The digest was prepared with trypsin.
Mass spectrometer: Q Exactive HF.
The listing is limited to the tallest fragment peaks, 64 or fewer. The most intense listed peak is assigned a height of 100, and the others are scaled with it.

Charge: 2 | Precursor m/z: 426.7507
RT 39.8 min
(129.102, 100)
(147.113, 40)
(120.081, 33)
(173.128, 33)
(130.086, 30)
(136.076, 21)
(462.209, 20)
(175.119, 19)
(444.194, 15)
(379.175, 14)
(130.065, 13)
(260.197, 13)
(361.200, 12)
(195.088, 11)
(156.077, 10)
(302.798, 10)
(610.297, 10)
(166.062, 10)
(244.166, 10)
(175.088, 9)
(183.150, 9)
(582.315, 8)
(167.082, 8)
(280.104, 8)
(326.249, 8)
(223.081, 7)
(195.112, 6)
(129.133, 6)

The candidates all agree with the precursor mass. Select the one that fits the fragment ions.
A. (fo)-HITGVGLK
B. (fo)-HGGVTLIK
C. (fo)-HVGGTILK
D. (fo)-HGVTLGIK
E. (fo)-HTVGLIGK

B
The b and y ions that match come to 3 for A, 6 for B, 4 for C, 4 for D and 3 for E.

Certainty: highly likely
Fragment annotation:
ion	m/z
y1-H2O	129.10
y1-NH3	130.09
y1	147.11
b1	166.06
a2	195.09
b2	223.08
y2	260.20
b3	280.10
b4	379.18
b5-H2O	462.21